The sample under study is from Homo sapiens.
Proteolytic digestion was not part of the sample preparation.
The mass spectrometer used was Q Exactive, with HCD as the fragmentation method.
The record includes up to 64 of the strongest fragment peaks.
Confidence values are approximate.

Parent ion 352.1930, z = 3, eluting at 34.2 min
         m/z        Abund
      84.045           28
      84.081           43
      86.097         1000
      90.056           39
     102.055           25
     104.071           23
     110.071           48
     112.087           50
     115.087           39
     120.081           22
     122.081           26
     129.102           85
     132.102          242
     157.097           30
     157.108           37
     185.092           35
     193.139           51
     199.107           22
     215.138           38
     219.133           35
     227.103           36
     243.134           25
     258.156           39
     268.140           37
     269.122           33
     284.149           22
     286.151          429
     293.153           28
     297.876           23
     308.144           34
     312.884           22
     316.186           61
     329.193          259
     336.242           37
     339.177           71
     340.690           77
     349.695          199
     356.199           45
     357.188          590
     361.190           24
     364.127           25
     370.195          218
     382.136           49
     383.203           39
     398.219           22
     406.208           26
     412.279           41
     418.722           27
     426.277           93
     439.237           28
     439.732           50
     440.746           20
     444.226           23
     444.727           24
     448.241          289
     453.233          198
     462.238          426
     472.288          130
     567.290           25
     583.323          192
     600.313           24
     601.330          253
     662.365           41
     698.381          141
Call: REAPERPSL
Estimated confidence: high, 99%
Modifications: none
Calculated mass: 1053.5567 Da
Precursor mass error: +0.4 ppm
Backbone bonds with an ion: 7 of 8
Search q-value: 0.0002
Species: Homo sapiens
Observed mass: 1053.557 Da
Residues whose order the peaks leave open: R1-E2
Annotated peaks:
immonium E-H2O: 84.045
immonium L/I: 86.097
immonium E: 102.055
immonium R-NH3: 112.087
y1: 132.102
internal PS-CO: 157.097
internal PS: 185.092
internal PE-CO: 199.107
y2: 219.133
internal PE: 227.103
a2: 258.156
b2-H2O: 268.140
b2-NH3: 269.122
b2: 286.151
y3: 316.186
a3: 329.193
b3-H2O: 339.177
y6-H2O++: 340.690
y6++: 349.695
b3: 357.188
b6-H2O++: 361.190
b6++: 370.195
internal PER: 383.203
b7++: 418.722
b8-H2O++: 453.233
b8++: 462.238
y4: 472.288
internal PERPS: 567.290
y5-H2O: 583.323
y5: 601.330
y6: 698.381